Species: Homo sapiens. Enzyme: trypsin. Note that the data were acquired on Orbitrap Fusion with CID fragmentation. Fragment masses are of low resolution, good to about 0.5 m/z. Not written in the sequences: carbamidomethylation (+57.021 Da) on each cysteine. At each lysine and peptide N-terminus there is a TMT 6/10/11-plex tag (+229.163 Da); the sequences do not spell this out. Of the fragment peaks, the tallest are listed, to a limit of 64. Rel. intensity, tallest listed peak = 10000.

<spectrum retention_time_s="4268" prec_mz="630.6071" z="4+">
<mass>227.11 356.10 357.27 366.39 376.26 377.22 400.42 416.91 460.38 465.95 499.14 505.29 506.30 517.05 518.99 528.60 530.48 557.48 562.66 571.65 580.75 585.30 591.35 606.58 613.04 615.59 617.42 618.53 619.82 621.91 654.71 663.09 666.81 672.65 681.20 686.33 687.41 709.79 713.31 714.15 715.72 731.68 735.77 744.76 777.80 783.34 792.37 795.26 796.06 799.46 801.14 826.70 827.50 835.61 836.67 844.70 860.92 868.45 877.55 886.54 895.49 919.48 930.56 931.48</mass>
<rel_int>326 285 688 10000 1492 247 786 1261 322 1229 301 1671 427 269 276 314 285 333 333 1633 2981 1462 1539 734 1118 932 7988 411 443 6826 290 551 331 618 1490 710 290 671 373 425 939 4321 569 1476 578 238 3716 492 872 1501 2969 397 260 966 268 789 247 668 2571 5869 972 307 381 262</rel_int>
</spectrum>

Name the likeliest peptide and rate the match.
EITLLMQTLNTLSTPEEK [99%]

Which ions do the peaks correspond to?
366.39 (y4 2+); 376.26 (y1); 377.22 (y1 M+1); 416.91 (y5 2+); 465.95 (b6 2+); 505.29 (y2); 506.30 (y2 M+1); 681.20 (y10 2+); 686.33 (b4); 687.41 (b4 M+1); 731.68 (y11 2+); 744.76 (b11 2+); 799.46 (b5); 801.14 (b12 2+); 835.61 (b13-H2O 2+); 860.92 (y13 2+); 895.49 (b14 2+); 919.48 (y6); 930.56 (b6); 931.48 (b6 M+1)

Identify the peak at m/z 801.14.
m/z 801.14 = b12 2+; the first 12 residues (EITLLMQTLNTL), charge 2+.

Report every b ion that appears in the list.
b4, b5, b6, b11, b12 and b14.